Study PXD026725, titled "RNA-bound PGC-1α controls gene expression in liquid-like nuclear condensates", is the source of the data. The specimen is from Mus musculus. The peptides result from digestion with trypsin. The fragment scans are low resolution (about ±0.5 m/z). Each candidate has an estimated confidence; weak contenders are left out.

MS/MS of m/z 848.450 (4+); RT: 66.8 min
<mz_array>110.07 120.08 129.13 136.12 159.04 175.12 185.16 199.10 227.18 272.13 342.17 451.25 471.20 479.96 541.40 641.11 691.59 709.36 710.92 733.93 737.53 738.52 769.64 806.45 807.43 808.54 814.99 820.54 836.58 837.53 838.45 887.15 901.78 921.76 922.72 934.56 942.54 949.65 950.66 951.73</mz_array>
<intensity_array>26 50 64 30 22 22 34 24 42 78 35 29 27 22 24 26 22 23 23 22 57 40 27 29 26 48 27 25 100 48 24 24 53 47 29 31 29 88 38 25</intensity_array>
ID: ASLRIPVVLPEDEGIYTAFASNIKGNAIC[Carbamidomethyl]SGK - very likely, 90%
PTMs: carbamidomethylation on C29
Chemical formula: C150H244N40O47S
Intensity explained: 56%
Bond coverage: 12 of 31
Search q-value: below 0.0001
Protein match: Titin (Ttn, A2ASS6)
Position in protein: 1349-1380
Species: Mus musculus
Order not shown by the fragments: A1-S2, R4-I5, P6-V7, P10-I15, Y16-T17, F19-I23, G25-I28, C29-K32
Peak identities:
451.25: y4
806.45: y8
934.56: y9
733.93: y14^2
769.64: y15^2
901.78: y17^2
814.99: y23^3
159.04: b2
272.13: b3
541.40: b5
737.53: b7
836.58: b8
949.65: b9
129.13: y1-H2O
120.08: immonium F
136.12: immonium Y
837.53: b8 iso1
950.66: b9 iso1